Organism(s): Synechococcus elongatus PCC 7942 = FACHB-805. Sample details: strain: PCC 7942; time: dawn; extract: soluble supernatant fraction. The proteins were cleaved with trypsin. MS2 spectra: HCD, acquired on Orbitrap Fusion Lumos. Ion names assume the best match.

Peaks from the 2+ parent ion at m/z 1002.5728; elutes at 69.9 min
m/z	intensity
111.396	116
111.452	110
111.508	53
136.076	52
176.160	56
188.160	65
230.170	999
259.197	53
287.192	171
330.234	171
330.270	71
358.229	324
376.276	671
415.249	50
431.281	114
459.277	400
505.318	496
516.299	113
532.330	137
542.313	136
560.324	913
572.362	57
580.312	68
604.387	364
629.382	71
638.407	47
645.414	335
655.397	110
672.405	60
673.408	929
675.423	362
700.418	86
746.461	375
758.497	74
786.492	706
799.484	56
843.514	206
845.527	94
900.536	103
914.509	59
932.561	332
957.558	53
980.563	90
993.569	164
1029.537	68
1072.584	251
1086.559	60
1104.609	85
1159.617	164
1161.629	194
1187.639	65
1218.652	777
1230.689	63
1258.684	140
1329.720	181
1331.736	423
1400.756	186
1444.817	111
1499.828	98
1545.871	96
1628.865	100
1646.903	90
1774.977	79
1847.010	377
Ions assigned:
- 376.276: y1+ +K(tmt)
- 505.318: y2+ +E
- 604.387: y3+ +V
- 675.423: y4+ +A
- 746.461: y5+ +A
- 845.527: y6+ +V
- 932.561: y7+ +S
- 1104.609: y9+ +GD
- 1161.629: y10+ +G
- 1218.652: y11+ +G
- 1331.736: y12+ +I
- 1444.817: y13+ +I
- 1545.871: y14+ +T
- 1646.903: y15+ +T
- 287.192: b1+ +(tmt)-G
- 358.229: b2+ +A
- 459.277: b3+ +T
- 560.324: b4+ +T
- 673.408: b5+ +I
- 786.492: b6+ +I
- 843.514: b7+ +G
- 900.536: b8+ +G
- 957.558: b9+ +G
- 1072.584: b10+ +D
- 1159.617: b11+ +S
- 1258.684: b12+ +V
- 1329.720: b13+ +A
- 1400.756: b14+ +A
- 1499.828: b15+ +V
- 1628.865: b16+ +E
- 542.313: b4-H2O+
- 655.397: b5-H2O+
- 259.197: a1+
- 330.234: a2+
- 431.281: a3+
- 532.330: a4+
- 645.414: a5+
- 758.497: a6+
- 1230.689: a12+
- 993.569: p-H2O++
- 230.170: whole tag
Ranked matches:
1) (tmt)-GATTIIGGGDSVAAVEK(tmt) (0.99)
Mods: a TMT 6/10/11-plex tag on the N-terminus and a TMT 6/10/11-plex tag on K17
Calculated monoisotopic mass: 2003.1305 Da
Precursor error: +0.3 ppm
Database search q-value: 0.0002
Observed mass: 2003.131 Da
Residues whose order the peaks leave open: none